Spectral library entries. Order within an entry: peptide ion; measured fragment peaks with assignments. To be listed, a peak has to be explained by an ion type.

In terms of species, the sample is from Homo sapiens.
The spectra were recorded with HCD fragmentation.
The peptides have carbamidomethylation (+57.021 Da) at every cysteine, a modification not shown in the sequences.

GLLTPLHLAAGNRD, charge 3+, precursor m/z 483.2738
<pre>
110.072 150 "imm. H"
143.118 1000 "a2"
171.113 397 "b2"
187.144 116 "int. LT-28"
197.129 78 "int. LT-18"
215.139 177 "int. LT"
223.156 47 "int. LH-28"
251.151 139 "int. LH"
284.198 167 "b3"
348.204 118 "int. PLH"
385.246 96 "b4"
427.219 93 "y8(2+)"
449.251 48 "int. TPLH"
461.211 178 "y4"
461.286 57 "int. PLHL"
532.251 206 "y5"
582.811 138 "y11(2+)"
603.285 552 "y6"
630.351 75 "y12-18(2+)"
630.853 83 "y12-18(2+) isotope"
639.351 51 "y12(2+)"
639.855 51 "y12(2+) isotope"
716.369 338 "y7"
853.428 181 "y8"
1063.566 55 "y10"
</pre>
Estimated confidence: high

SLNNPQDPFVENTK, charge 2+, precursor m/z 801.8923
<pre>
120.081 36 "imm. F"
129.102 35 "y1-18"
147.113 124 "y1"
173.128 416 "a2"
201.098 64 "int. NN-28"
201.123 213 "b2"
226.118 122 "int. PQ"
228.135 40 "int. LN"
229.093 224 "int. NN"
244.094 38 "int. QD"
315.167 161 "b3"
341.145 396 "int. PQD"
362.203 71 "y3"
412.180 35 "b4-17"
429.209 126 "b4"
473.238 53 "y4-18"
491.247 318 "y4"
509.236 49 "b5-17"
530.253 36 "y9-18(2+)"
579.283 56 "y10-17(2+)"
587.790 371 "y10(2+)"
590.316 120 "y5"
684.338 53 "int. PQDPFV"
737.381 37 "y6"
769.344 40 "b7"
816.424 63 "y7-18"
834.435 1000 "y7"
949.465 287 "y8"
1077.517 62 "y9"
1157.556 39 "y10-17"
1174.573 647 "y10"
1288.614 41 "y11"
</pre>
Estimated confidence: high

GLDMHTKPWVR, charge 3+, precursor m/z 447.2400
<pre>
110.072 447 "imm. H"
143.118 1000 "a2"
159.092 41 "imm. W"
171.113 195 "b2"
175.120 332 "y1"
229.119 43 "int. LD"
230.151 40 "int. TK"
239.114 63 "int. HT"
269.107 167 "int. MH"
274.188 98 "y2"
279.165 47 "y4(2+)"
284.142 51 "int. PW"
286.140 54 "b3"
384.133 170 "int. DMH"
453.259 349 "y7-18(2+)"
460.268 87 "y3"
462.264 288 "y7(2+)"
485.185 91 "int. DMHT"
527.788 82 "y8(2+)"
557.321 911 "y4"
576.294 198 "y9-18(2+)"
585.296 424 "y9(2+)"
685.409 255 "y5"
786.461 530 "y6"
923.517 59 "y7"
</pre>
Estimated confidence: high

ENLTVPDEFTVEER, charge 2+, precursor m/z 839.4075
<pre>
173.130 26 "int. TV-28"
175.120 31 "y1"
201.125 25 "int. TV"
226.085 24 "b2-18"
244.095 137 "b2"
304.164 27 "y2"
339.170 36 "b3-18"
357.178 28 "b3"
416.182 37 "y3-17"
440.217 164 "b4-18"
458.228 18 "b4"
539.286 107 "b5-18"
561.263 29 "y9(2+)"
780.392 36 "y6"
909.435 83 "y7"
1103.509 27 "y9-18"
1121.519 1000 "y9"
1220.584 136 "y10"
1321.642 102 "y11"
</pre>
Estimated confidence: high

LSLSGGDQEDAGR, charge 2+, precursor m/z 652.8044
<pre>
145.061 21 "int. SG"
158.092 20 "y1-17"
173.128 288 "a2"
175.119 47 "y1"
183.113 59 "b2-18"
201.123 322 "b2"
202.083 15 "int. SGG"
230.078 12 "int. GGD"
232.140 70 "y2"
244.094 13 "int. DQ"
258.109 12 "int. QE"
270.145 44 "int. SLS-18"
288.155 56 "int. SLS"
296.196 163 "b3-18"
303.177 278 "y3"
314.205 16 "b3"
317.109 42 "int. SGGD"
345.178 11 "int. SLSG"
383.230 33 "b4-18"
401.240 33 "b4"
418.204 132 "y4"
452.692 20 "y9(2+)"
487.201 34 "y10-18(2+)"
496.207 92 "y10(2+)"
529.238 13 "y5-18"
543.743 34 "y11-18(2+)"
547.247 127 "y5"
552.749 52 "y11(2+)"
587.260 32 "y12-18(2+)"
657.294 29 "y6-18"
658.278 73 "y6-17"
675.305 275 "y6"
773.311 11 "y7-17"
790.331 110 "y7"
829.346 12 "y8-18"
830.330 11 "y8-17"
847.352 237 "y8"
886.365 14 "y9-18"
887.347 19 "y9-17"
904.374 736 "y9"
973.395 64 "y10-18"
974.386 52 "y10-17"
991.406 1000 "y10"
1086.481 16 "y11-18"
1104.491 190 "y11"
1173.521 20 "y12-18"
1191.519 118 "y12"
</pre>
Estimated confidence: high